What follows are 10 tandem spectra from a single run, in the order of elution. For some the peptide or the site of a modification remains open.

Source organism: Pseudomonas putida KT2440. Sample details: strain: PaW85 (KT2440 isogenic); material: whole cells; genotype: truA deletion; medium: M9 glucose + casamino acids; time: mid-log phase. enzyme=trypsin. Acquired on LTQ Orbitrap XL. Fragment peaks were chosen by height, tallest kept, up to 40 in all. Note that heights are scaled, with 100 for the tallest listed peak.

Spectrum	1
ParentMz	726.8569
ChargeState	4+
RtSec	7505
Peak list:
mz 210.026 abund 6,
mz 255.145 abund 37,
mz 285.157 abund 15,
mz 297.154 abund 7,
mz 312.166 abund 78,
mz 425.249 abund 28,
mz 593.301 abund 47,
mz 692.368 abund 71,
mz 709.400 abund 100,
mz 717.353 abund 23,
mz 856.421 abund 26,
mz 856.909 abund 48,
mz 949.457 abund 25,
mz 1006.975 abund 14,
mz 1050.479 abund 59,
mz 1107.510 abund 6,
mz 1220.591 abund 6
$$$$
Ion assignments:
y15²⁺: 856.421
y17²⁺: 949.457
y18²⁺: 1006.975
y19²⁺: 1050.479
y22²⁺: 1220.591
b5: 593.301
b5²⁺: 297.154
b6: 692.368
Putative peptide: HVEVQVLSDGQ(+0.98)GNAIHLGDRDC(+57.02)SLQR
Conf.: tentative, 45%
Alternatives: HVEVQVLSDGQGN(+0.98)AIHLGDRDC(+57.02)SLQR (tentative, 40%); another sequence or form (doubtful, 15%)
These differ only in where the modification sits.

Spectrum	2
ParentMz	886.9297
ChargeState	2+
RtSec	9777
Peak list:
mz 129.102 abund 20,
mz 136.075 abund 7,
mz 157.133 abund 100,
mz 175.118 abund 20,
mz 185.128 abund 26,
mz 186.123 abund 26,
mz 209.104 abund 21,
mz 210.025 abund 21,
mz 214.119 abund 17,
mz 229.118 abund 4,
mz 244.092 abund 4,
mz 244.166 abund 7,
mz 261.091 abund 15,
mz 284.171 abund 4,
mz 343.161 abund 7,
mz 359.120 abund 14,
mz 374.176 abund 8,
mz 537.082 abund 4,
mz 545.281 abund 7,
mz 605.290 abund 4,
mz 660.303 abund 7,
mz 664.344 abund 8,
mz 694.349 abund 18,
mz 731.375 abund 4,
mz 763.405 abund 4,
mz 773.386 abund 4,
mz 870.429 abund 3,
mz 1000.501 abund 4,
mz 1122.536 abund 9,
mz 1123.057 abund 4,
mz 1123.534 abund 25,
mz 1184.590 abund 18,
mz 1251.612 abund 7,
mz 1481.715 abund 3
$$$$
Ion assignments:
y1: 175.118
y9: 1123.534
y10: 1251.612
b2: 261.091
b3: 374.176
Putative peptide: MEIFKEFTFESAHR picked at isotope +1
Conf.: fairly confident, 85%
Alternatives: another sequence or form (doubtful, 15%)
PTMs: none; Monoisotopic mass: 1770.8399 Da; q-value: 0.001

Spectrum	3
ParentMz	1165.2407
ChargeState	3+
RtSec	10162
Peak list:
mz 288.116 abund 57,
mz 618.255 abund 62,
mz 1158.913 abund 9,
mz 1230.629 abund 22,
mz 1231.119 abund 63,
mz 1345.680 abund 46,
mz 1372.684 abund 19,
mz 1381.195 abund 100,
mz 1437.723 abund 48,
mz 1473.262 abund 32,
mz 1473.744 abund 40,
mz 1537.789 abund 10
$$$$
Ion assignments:
y23²⁺: 1230.629
y25²⁺: 1345.680
y26²⁺: 1381.195
y27²⁺: 1437.723
y28²⁺: 1473.262
b3: 288.116
b6: 618.255
y26-NH3²⁺: 1372.684
prec-NH3³⁺: 1158.913
Putative peptide: TADMQAIATEGMSQGLDKDYLKADNAAIIAHTK picked at isotope +2
Conf.: tentative, 60%
Alternatives: another sequence or form (tentative, 40%)

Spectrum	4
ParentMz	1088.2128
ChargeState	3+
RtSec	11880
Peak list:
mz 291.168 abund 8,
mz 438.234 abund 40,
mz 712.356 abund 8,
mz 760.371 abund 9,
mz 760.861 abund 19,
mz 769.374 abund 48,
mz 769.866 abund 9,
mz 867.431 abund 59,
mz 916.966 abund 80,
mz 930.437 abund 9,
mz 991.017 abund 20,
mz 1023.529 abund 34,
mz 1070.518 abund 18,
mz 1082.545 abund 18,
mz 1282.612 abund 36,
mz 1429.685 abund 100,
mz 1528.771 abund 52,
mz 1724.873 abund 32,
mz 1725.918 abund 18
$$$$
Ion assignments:
y3: 291.168
y4: 438.234
y10: 1023.529
y12: 1282.612
y13: 1429.685
y14: 1528.771
y16: 1724.873
b8: 930.437
b12²⁺: 712.356
b13²⁺: 769.374
b15²⁺: 867.431
b16²⁺: 916.966
b18²⁺: 1070.518
b13-H2O²⁺: 760.371
b13-NH3²⁺: 760.861
Putative peptide: VGEQIC(+57.02)KDLHDKNPVVFC(+57.02)VMNGGLIFSGK picked at isotope +1
Conf.: fairly confident, 90%
PTMs: carbamidomethylation on C6 and carbamidomethylation on C18; Monoisotopic mass: 3260.6144 Da; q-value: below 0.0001

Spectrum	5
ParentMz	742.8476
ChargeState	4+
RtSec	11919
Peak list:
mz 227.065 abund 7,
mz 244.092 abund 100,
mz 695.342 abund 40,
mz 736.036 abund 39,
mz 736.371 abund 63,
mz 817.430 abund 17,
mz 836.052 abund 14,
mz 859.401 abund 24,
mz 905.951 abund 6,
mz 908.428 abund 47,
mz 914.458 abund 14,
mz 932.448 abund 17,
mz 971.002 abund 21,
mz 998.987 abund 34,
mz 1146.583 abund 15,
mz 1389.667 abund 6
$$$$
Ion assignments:
y8: 817.430
y9: 932.448
y11: 1146.583
y13²⁺: 695.342
y24³⁺: 859.401
y25³⁺: 908.428
b2: 244.092
b2-NH3: 227.065
Putative peptide: DQFADAMQRN(+0.98)GNDLDKTIDGWAGEVAK picked at isotope +2
Conf.: tentative, 40%
Alternatives: DQFADAMQRNGN(+0.98)DLDKTIDGWAGEVAK picked at isotope +2 (doubtful, 10%); DQFADAMQRNGNDLDKTIDGWAGEVAK picked at isotope +3 (doubtful, 5%); another sequence or form (tentative, 45%)
A deamidated peptide is hard to tell from a heavier isotope of the unmodified one.

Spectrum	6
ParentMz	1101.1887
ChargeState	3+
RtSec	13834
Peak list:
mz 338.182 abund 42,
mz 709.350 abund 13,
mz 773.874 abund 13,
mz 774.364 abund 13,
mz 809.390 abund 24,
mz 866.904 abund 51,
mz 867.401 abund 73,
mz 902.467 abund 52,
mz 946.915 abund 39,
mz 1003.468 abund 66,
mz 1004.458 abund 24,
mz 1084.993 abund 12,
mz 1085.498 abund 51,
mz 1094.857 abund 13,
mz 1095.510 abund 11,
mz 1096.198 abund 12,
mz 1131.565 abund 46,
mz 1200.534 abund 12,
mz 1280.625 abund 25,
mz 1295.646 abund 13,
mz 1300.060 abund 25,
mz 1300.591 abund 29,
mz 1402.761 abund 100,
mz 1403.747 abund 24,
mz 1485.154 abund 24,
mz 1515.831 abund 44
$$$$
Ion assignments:
y11: 1131.565
b11: 1280.625
b12²⁺: 709.350
b13²⁺: 773.874
b14²⁺: 809.390
b15²⁺: 866.904
b16²⁺: 946.915
b17²⁺: 1003.468
b18²⁺: 1084.993
b22²⁺: 1300.060
b26²⁺: 1485.154
prec-NH3³⁺: 1094.857
b15²⁺ M+1: 867.401
b18²⁺ M+1: 1085.498
Putative peptide: SADLEHIRQVMHEADC(+57.02)LYTEAEVEAAIAK picked at isotope +2
Conf.: fairly confident, 90%
PTMs: carbamidomethylation on C16; Monoisotopic mass: 3298.5598 Da; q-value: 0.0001

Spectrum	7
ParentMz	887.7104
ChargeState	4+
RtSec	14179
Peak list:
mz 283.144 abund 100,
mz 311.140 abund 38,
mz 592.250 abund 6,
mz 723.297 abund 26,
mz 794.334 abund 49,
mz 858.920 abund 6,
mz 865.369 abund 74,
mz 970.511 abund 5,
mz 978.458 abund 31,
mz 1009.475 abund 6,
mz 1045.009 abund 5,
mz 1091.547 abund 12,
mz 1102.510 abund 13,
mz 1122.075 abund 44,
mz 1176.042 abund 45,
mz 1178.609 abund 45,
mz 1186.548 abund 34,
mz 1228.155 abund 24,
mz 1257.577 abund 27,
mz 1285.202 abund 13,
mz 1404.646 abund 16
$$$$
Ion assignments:
y5: 592.250
y6: 723.297
y7: 794.334
y8: 865.369
y9: 978.458
y10: 1091.547
b17²⁺: 970.511
b20²⁺: 1122.075
b21²⁺: 1178.609
b22²⁺: 1228.155
Putative peptide: LLNQADRLAQQKGDQFISSELVLLAAMDENSK picked at isotope +2
Conf.: fairly confident, 90%
PTMs: none; Monoisotopic mass: 3544.8195 Da; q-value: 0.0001

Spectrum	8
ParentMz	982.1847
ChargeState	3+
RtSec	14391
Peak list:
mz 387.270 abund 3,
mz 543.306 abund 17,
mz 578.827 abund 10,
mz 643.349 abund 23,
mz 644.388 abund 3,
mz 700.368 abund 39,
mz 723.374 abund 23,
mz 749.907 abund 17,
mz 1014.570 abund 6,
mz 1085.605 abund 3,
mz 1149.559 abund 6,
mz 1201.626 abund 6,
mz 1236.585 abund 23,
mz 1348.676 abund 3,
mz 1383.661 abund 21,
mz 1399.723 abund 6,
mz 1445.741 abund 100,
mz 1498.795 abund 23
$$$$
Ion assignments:
y5: 644.388
y10: 1201.626
y11: 1348.676
y12: 1445.741
y12²⁺: 723.374
b9: 1014.570
b10: 1085.605
b10²⁺: 543.306
b11²⁺: 578.827
b12²⁺: 643.349
b13: 1399.723
b13²⁺: 700.368
b14: 1498.795
b14²⁺: 749.907
Putative peptide: VVEHLSHVLAAENVPFEEDALWLLGR picked at isotope +1
Conf.: fairly confident, 85%
Alternatives: another sequence or form (doubtful, 15%)
PTMs: none; Monoisotopic mass: 2942.5290 Da; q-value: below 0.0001

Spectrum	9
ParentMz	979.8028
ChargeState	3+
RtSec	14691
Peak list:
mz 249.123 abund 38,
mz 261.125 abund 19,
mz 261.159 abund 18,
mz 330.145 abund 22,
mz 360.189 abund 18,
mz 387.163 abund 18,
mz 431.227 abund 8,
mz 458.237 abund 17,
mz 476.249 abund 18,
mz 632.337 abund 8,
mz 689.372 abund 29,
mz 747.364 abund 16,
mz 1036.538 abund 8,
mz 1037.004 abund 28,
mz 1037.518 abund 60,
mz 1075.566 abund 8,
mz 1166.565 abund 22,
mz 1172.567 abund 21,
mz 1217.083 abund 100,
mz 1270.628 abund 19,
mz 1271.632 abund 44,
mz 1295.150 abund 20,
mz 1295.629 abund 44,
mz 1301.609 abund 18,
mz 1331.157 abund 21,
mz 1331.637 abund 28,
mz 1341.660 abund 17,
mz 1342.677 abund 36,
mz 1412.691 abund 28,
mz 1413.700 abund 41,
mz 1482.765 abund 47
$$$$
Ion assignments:
y5: 632.337
y6: 747.364
y9: 1172.567
y10: 1301.609
y17²⁺: 1037.004
y19²⁺: 1166.565
y22²⁺: 1295.150
b21²⁺: 1217.083
b3-H2O: 330.145
b4-H2O: 387.163
a2: 249.123
Putative peptide: EFAGVTC(+57.02)VSTLQDKVEYYVDQTIDR picked at isotope +1
Conf.: fairly confident, 90%
PTMs: carbamidomethylation on C7; Monoisotopic mass: 2935.3910 Da; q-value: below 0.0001

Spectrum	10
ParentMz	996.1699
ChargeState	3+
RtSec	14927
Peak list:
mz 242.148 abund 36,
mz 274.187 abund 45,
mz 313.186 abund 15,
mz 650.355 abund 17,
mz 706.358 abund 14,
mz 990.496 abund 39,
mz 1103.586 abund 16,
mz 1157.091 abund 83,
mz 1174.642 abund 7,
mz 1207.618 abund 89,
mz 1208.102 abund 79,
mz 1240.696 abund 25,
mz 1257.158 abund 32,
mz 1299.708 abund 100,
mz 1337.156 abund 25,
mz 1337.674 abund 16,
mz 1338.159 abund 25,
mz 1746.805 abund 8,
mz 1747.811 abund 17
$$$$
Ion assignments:
y2: 274.187
y11: 1207.618
y16: 1746.805
y22²⁺: 1157.091
y24²⁺: 1257.158
y25²⁺: 1337.156
b3: 242.148
b4: 313.186
y16 M+1: 1747.811
Putative peptide: AVAAC(+57.02)VTPIVSAVGHETDVSISDFVADVR picked at isotope +1
Conf.: fairly confident, 90%
PTMs: carbamidomethylation on C5; Monoisotopic mass: 2984.4913 Da; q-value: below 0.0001